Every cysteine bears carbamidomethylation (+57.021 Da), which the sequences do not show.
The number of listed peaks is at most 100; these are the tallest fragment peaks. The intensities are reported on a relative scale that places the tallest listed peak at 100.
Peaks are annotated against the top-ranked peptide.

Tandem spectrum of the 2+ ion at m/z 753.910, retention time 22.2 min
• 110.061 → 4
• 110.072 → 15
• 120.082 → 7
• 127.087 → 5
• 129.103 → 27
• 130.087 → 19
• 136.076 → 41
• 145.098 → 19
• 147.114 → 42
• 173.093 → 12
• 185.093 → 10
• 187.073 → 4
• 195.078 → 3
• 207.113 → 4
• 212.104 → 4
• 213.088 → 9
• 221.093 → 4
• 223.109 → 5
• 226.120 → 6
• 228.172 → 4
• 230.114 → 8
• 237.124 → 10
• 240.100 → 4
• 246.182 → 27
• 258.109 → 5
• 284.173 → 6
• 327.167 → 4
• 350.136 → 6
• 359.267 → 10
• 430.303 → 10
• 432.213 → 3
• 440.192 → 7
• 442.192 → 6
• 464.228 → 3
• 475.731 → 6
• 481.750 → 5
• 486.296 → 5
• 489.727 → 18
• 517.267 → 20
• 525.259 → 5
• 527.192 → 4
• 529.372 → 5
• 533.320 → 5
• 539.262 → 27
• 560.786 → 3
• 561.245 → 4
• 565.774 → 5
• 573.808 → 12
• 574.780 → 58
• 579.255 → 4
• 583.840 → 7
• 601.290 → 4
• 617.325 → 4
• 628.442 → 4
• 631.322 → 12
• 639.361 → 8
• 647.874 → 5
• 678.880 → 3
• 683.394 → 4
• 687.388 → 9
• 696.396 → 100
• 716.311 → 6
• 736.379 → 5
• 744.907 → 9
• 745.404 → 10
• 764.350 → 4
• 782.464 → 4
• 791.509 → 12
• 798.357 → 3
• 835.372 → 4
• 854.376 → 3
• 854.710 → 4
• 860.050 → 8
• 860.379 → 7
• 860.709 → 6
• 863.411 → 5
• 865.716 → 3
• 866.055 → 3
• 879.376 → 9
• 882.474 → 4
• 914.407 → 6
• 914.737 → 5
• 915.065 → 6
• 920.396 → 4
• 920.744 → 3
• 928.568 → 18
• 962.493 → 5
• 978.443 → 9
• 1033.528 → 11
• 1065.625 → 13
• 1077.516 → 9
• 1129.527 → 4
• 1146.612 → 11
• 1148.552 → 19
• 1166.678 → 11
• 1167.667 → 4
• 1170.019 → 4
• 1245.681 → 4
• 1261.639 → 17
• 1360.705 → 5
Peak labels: 147.114 y_1, 246.182 y_2, 359.267 y_3, 430.303 y_4, 529.372 y_5, 628.442 y_6, 791.509 y_7, 928.568 y_8, 1065.625 y_9, 533.320 y_9++, 1166.678 y_10, 583.840 y_10++, 647.874 y_11++, 696.396 y_12++, 213.088 b_2, 442.192 b_4, 579.255 b_5, 716.311 b_6, 879.376 b_7, 440.192 b_7++, 978.443 b_8, 489.727 b_8++, 1077.516 b_9, 539.262 b_9++, 1148.552 b_10, 574.780 b_10++, 1261.639 b_11, 631.322 b_11++, 1360.705 b_12, 129.103 y_1-H2O, 130.087 y_1-NH3, 228.172 y_2-H2O, 639.361 y_11-NH3++, 687.388 y_12-H2O++, 195.078 b_2-H2O, 561.245 b_5-H2O, 565.774 b_10-H2O++, 185.093 a_2, 744.907 p-H2O++, 212.104 int(QT-H2O), 226.120 int(PQ), 230.114 int(QT), 327.167 int(PQT), 464.228 int(PQTH), 601.290 int(PQTHH), 764.350 int(PQTHHY), 110.072 imm(H), 136.076 imm(Y), 745.404 p-H2O++ 13C
Candidates: {"DPQTHHYVVALVK": "99%"}
Theoretical neutral mass: 1505.7991 Da | Matched intensity: 70% | Bonds covered: 12 of 12 | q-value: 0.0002 | From protein: Serotransferrin (TF, A0A5F5PPA5) | Neutral mass: 1505.805 Da | Residues the ladder does not order: none

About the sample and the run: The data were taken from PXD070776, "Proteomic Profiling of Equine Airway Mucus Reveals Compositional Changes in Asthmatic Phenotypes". The sample was sourced from Equus caballus. Sample details: material: airway mucus from bronchoalveolar lavage fluid; extract: Alcian Blue precipitated mucus pellet, FASP tryptic digest. The digesting enzyme was trypsin. Which instrument and fragmentation? Q Exactive HF and HCD.